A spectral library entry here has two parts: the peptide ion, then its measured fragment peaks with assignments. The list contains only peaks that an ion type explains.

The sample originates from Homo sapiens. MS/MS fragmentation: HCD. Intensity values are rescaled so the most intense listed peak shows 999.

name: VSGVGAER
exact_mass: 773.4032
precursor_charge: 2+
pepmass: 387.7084
ms2:
  129.102: 73  # internal-GV-CO
  157.098: 19  # internal-GV
  159.113: 289  # a(2)
  169.098: 25  # b(2)-H2O
  175.119: 94  # y(1)
  187.107: 233  # b(2)
  216.135: 25  # a(3)
  226.118: 141  # b(3)-H2O
  244.129: 95  # b(3)
  266.148: 15  # y(5)^2+
  287.135: 25  # y(2)-NH3
  304.161: 14  # y(2)
  358.172: 16  # y(3)-NH3
  375.200: 38  # y(3)
  415.191: 39  # y(4)-NH3
  432.219: 568  # y(4)
  531.288: 113  # y(5)
  571.287: 34  # y(6)-NH3
  588.309: 876  # y(6)
  657.330: 67  # y(7)-H2O
  675.341: 999  # y(7)
Certainty: 0.99

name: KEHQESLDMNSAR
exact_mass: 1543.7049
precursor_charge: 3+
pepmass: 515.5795
ms2:
  110.073: 269  # immonium H
  112.089: 55  # immonium R-NH3
  175.121: 370  # y(1)
  246.158: 108  # y(2)
  266.128: 77  # internal-HQ
  333.193: 147  # y(3)
  395.212: 95  # b(3)
  447.236: 747  # y(4)
  578.279: 656  # y(5)
  693.306: 999  # y(6)
  806.396: 154  # y(7)
Certainty: 0.99